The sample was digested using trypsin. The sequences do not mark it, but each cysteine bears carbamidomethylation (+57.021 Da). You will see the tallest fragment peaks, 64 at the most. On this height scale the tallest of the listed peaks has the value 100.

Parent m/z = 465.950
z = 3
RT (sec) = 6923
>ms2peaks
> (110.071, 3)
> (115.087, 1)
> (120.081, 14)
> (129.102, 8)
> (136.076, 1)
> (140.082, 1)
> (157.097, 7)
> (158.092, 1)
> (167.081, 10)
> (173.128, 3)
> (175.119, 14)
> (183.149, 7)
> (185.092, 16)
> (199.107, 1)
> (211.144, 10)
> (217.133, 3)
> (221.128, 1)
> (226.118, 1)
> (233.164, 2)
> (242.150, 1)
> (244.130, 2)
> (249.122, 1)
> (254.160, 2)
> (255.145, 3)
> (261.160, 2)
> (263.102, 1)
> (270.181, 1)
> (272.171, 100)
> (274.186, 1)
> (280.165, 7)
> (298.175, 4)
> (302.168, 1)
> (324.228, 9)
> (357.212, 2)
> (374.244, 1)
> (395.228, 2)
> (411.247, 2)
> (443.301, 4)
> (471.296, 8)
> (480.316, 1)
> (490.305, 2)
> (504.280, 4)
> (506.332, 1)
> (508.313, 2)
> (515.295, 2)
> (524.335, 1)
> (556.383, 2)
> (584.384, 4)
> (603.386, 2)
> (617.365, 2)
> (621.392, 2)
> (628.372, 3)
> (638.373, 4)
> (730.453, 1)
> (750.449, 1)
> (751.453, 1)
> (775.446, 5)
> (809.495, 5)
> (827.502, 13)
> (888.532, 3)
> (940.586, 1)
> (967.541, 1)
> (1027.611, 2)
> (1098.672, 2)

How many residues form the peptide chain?
12 residues.

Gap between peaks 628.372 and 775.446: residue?
That is a gap of 147.074, so it matches phenylalanine (F) (residue mass 147.068).

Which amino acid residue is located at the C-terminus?
Arginine, written R.

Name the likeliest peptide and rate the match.
1. PSIPLLFIKDPR, 99%

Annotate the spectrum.
Imm-F (120.081) | a2 (157.097) | y1-NH3 (158.092) | b2-H2O (167.081) | y1 (175.119) | int(IP-CO) (183.149) | b2 (185.092) | int(IP) (211.144) | int(LF-CO) (233.164) | int(KD) (244.130) | y2-H2O (254.160) | y2-NH3 (255.145) | int(LF) (261.160) | a3 (270.181) | y2 (272.171) | b3-H2O (280.165) | b3 (298.175) | int(IPL) (324.228) | int(IKD) (357.212) | int(LLF) (374.244) | b4 (395.228) | int(PLLF) (471.296) | a5 (480.316) | b5-H2O (490.305) | int(FIKD) (504.280) | b5 (508.313) | y4 (515.295) | int(PLLFI) (584.384) | b6-H2O (603.386) | b6 (621.392) | y5 (628.372) | b7-H2O (750.449) | y6 (775.446) | y7 (888.532) | y9 (1098.672)

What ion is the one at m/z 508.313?
m/z 508.313: b5, the first 5 residues (PSIPL), charge 1+.

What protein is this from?
Dimethylaniline monooxygenase [N-oxide-forming] 4 (Fmo4, Q8VHG0), residues 444 to 455.

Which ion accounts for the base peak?
m/z 272.171, ion y2, the last 2 residues (PR), charge 1+.

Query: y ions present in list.
y1, y2, y4, y5, y6, y7 and y9.